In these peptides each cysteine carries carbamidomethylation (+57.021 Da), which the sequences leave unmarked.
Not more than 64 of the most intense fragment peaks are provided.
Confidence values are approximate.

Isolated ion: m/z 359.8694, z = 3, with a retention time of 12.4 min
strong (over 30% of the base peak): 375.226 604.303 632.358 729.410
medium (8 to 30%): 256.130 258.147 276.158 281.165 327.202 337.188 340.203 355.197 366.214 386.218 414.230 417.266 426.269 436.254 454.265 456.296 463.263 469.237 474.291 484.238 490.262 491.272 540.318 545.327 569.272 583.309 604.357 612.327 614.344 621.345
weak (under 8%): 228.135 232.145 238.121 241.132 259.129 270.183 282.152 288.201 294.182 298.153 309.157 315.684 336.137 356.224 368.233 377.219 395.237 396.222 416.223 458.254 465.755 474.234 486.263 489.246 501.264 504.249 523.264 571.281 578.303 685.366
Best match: YGKPSAVVEK [very high, 99%]
Modified residues: none
Calculated mass: 1076.5866 Da
Backbone bonds with an ion: 6 of 9
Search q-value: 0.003
Neutral mass: 1076.586 Da
Residues the ladder does not order: Y1-K3, E9-K10
Fragment assignments: 256.130 (internal-PSA); 258.147 (y2-H2O); 259.129 (y2-NH3); 276.158 (y2); 355.197 (internal-PSAV); 375.226 (y3); 454.265 (internal-PSAVV); 474.291 (y4); 545.327 (y5); 583.309 (internal-PSAVVE); 604.303 (b6); 614.344 (y6-H2O); 632.358 (y6); 685.366 (b7-H2O); 729.410 (y7)

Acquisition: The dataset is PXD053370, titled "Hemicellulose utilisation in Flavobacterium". This one is from Flavobacterium sp. F52. The peptides come from proteins digested with trypsin. The mass spectrometer was Orbitrap Fusion.